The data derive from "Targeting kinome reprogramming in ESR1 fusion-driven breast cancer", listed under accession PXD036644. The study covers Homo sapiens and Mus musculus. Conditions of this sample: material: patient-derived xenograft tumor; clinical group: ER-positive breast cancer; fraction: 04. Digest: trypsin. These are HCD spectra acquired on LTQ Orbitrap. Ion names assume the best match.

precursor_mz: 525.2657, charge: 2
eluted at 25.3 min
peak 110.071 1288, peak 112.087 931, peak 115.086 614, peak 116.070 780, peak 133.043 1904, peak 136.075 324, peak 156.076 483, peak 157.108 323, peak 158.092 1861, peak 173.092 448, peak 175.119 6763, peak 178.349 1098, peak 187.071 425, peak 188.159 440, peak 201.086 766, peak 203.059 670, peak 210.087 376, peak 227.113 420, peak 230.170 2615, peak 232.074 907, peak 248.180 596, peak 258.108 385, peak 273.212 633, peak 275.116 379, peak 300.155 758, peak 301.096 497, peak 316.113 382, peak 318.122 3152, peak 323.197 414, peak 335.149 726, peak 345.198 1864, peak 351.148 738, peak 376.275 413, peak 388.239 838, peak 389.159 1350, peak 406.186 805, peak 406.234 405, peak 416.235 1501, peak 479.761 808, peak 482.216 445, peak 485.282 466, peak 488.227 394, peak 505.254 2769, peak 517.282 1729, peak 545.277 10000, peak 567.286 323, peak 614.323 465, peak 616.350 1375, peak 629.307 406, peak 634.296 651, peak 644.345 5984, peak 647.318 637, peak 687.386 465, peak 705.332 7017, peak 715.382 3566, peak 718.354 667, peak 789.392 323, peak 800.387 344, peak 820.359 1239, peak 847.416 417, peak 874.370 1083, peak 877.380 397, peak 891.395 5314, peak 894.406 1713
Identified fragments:
y1	175.119
y2	335.149
y3	406.186
y4	505.254
y5	634.296
y6	705.332
b1	345.198
b2	416.235
b3	545.277
b4	644.345
b5	715.382
y1-H2O	157.108
y1-NH3	158.092
y2-NH3	318.122
y3-NH3	389.159
y4-NH3	488.227
a2	388.239
a3	517.282
a4	616.350
a5	687.386
int(AE-CO)	173.092
int(AE)	201.086
int(AC(cam))	232.074
int(AEV)	300.155
imm R-NH3	112.087
imm C(cam)	133.043
intact tag	230.170
Likeliest peptide: (tmt)-DAEVAC(cam)R (99%)
Mods: a TMT 6/10/11-plex tag on the N-terminus and carbamidomethylation on C6 | Molecular formula: C39[13C]4H73N12[15N]O15S | Monoisotopic mass: 1048.5174 Da | Precursor mass error: -0.6 ppm | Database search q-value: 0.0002 | Protein's organism: Mus musculus | Observed mass: 1048.517 Da | Residues whose order the peaks leave open: none